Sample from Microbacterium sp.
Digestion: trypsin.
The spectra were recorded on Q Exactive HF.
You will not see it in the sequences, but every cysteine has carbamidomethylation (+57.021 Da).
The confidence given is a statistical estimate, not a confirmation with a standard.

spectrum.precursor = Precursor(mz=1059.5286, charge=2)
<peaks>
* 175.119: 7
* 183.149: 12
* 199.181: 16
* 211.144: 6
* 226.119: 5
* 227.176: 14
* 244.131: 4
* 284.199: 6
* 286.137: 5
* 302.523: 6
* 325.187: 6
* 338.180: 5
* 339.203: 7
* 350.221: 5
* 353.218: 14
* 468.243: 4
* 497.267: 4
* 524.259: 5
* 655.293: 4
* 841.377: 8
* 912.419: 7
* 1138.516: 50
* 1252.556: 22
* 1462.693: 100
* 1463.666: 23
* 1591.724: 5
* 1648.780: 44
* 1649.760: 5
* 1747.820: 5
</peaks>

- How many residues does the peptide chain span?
  18 residues.

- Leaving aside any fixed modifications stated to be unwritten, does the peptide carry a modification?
  No modification to report.

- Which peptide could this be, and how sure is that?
  LLGSVGEPINPEAWMWYR
Match confidence: almost certain

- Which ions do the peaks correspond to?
  y1 = 175.119; int. PI-CO = 183.149; a2 = 199.181; int. PI = 211.144; int. GSV-H2O = 226.119; b2 = 227.176; int. GSV = 244.131; b3 = 284.199; int. VGE = 286.137; int. PIN = 325.187; y2 = 338.180; b4-H2O = 353.218; y3 = 524.259; y4 = 655.293; y5 = 841.377; y6 = 912.419; y8 = 1138.516; y9 = 1252.556; y11 = 1462.693; y12 = 1591.724; y13 = 1648.780; y14 = 1747.820